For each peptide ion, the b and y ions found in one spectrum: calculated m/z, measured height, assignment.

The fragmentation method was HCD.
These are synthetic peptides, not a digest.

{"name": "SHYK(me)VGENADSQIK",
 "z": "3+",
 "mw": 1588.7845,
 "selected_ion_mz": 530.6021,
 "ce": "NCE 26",
 "ions": [[147.113, 5, "y1"], [225.098, 18, "b2"], [260.197, 2, "y2"], [388.162, 2, "b3"], [408.206, 3, "b7(2+)"], [465.227, 4, "b8(2+)"], [475.287, 5, "y4"], [500.746, 2, "b9(2+)"], [530.272, 100, "b4"], [558.259, 7, "b10(2+)"], [590.314, 5, "y5"], [661.352, 5, "y6"], [665.805, 7, "b12(2+)"], [683.354, 53, "y12(2+)"], [722.347, 1, "b13(2+)"], [775.394, 3, "y7"], [815.405, 2, "b7"]]}

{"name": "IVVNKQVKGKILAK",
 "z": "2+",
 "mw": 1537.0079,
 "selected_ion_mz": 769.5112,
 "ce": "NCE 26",
 "ions": [[147.113, 18, "y1"], [213.160, 33, "b2"], [218.150, 23, "y2"], [331.234, 31, "y3"], [444.318, 21, "y4"], [554.366, 13, "b5"], [604.398, 14, "b11(2+)"], [613.901, 34, "y11(2+)"], [629.434, 21, "y6"], [660.940, 55, "b12(2+)"], [663.435, 99, "y12(2+)"], [696.458, 100, "b13(2+)"], [712.969, 15, "y13(2+)"], [781.493, 19, "b7"], [856.598, 19, "y8"], [984.656, 40, "y9"], [1112.751, 27, "y10"]]}

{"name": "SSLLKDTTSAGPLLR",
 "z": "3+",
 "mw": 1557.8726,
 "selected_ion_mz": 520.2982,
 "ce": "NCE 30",
 "ions": [[175.071, 15, "b2"], [175.119, 8, "y1"], [249.674, 40, "y4(2+)"], [278.184, 16, "y5(2+)"], [288.155, 11, "b3"], [288.203, 10, "y2"], [313.703, 2, "y6(2+)"], [357.219, 3, "y7(2+)"], [401.239, 5, "b4"], [401.287, 17, "y3"], [498.340, 63, "y4"], [529.334, 2, "b5"], [555.361, 100, "y5"], [579.828, 16, "y11(2+)"], [626.398, 46, "y6"], [636.370, 11, "y12(2+)"], [644.361, 5, "b6"], [692.912, 9, "y13(2+)"], [713.430, 44, "y7"], [736.428, 4, "y14(2+)"], [745.409, 9, "b7"], [814.478, 5, "y8"], [846.457, 6, "b8"], [933.489, 6, "b9"], [1004.526, 2, "b10"], [1030.553, 9, "y10"], [1158.648, 2, "y11"]]}

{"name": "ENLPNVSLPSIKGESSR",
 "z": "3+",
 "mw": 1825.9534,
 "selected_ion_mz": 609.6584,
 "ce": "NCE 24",
 "ions": [[244.093, 20, "b2"], [357.177, 9, "b3"], [480.759, 8, "y9(2+)"], [535.247, 2, "y5"], [537.301, 3, "y10(2+)"], [580.817, 22, "y11(2+)"], [630.351, 6, "y12(2+)"], [687.373, 9, "y13(2+)"], [735.899, 100, "y14(2+)"], [792.441, 8, "y15(2+)"], [960.511, 5, "y9"]]}

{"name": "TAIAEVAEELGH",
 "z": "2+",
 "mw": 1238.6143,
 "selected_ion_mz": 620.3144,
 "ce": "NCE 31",
 "ions": [[156.077, 22, "y1"], [173.092, 84, "b2"], [213.098, 33, "y2"], [286.176, 52, "b3"], [326.182, 26, "y3"], [328.156, 3, "y6(2+)"], [357.213, 15, "b4"], [442.211, 1, "y8(2+)"], [455.225, 17, "y4"], [477.730, 1, "y9(2+)"], [486.256, 14, "b5"], [534.272, 4, "y10(2+)"], [584.267, 25, "y5"], [655.305, 70, "y6"], [754.373, 51, "y7"], [883.416, 53, "y8"], [954.453, 100, "y9"], [1067.537, 23, "y10"]]}

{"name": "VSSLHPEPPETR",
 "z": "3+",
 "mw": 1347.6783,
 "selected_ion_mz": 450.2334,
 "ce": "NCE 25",
 "ions": [[187.108, 7, "b2"], [276.167, 6, "y2"], [300.161, 6, "y5(2+)"], [413.209, 4, "y7(2+)"], [481.738, 11, "y8(2+)"], [502.262, 2, "y4"], [524.283, 1, "b5"], [538.280, 2, "y9(2+)"], [581.796, 30, "y10(2+)"], [599.315, 12, "y5"], [625.312, 100, "y11(2+)"], [750.378, 1, "b7"], [825.410, 32, "y7"]]}

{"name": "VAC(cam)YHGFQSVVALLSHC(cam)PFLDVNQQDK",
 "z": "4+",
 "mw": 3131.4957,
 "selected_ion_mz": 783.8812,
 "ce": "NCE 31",
 "ions": [[147.113, 9, "y1"], [171.113, 25, "b2"], [262.140, 22, "y2"], [390.198, 22, "y3"], [482.211, 6, "b8(2+)"], [525.727, 27, "b9(2+)"], [575.261, 11, "b10(2+)"], [631.266, 8, "b5"], [632.300, 55, "y5"], [660.314, 9, "b12(2+)"], [682.319, 12, "y11(2+)"], [731.368, 52, "y6"], [750.849, 12, "y12(2+)"], [794.365, 28, "y13(2+)"], [835.356, 21, "b7"], [846.395, 78, "y7"], [850.907, 29, "y14(2+)"], [907.449, 41, "y15(2+)"], [942.967, 100, "y16(2+)"], [959.479, 49, "y8"], [963.414, 12, "b8"], [965.459, 45, "b17(2+)"], [992.501, 84, "y17(2+)"], [1050.446, 33, "b9"], [1087.519, 11, "b19(2+)"], [1149.515, 37, "b10"], [1203.600, 88, "y10"], [1363.631, 28, "y11"]]}